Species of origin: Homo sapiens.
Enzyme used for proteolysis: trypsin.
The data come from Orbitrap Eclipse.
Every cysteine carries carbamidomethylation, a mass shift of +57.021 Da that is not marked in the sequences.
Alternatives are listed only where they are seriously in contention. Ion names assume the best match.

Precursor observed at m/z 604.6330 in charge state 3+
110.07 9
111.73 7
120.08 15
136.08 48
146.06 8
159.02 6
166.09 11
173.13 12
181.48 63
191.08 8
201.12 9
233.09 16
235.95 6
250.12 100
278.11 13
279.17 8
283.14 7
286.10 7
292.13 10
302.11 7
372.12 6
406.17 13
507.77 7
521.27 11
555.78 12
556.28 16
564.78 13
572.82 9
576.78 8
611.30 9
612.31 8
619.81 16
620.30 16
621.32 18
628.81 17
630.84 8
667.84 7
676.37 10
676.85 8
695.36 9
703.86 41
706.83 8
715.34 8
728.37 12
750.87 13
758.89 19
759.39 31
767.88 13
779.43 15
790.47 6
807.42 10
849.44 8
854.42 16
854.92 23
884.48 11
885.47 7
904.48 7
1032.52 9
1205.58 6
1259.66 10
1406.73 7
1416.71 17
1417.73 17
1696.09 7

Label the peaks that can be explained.
250.12 a2, 136.08 immonium Y, 703.86 y11(2+), 759.39 y12-17(2+), 758.89 y12-18(2+), 621.32 y10-18(2+), 120.08 immonium F, 767.88 y12(2+), 406.17 b3, 278.11 b2, 728.37 y6, 173.13 int SL-28, 166.09 y1, 884.48 y7, 1259.66 y10, 292.13 int YQ, 695.36 y11-17(2+), 572.82 y9(2+), 201.12 int SL, 110.07 immonium H, 715.34 b11-17(2+), 279.17 y2, 849.44 y13(2+), 1406.73 y11

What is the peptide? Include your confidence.
NYQFDFLRPQHSLF (very strong)

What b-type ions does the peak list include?
b2 and b3.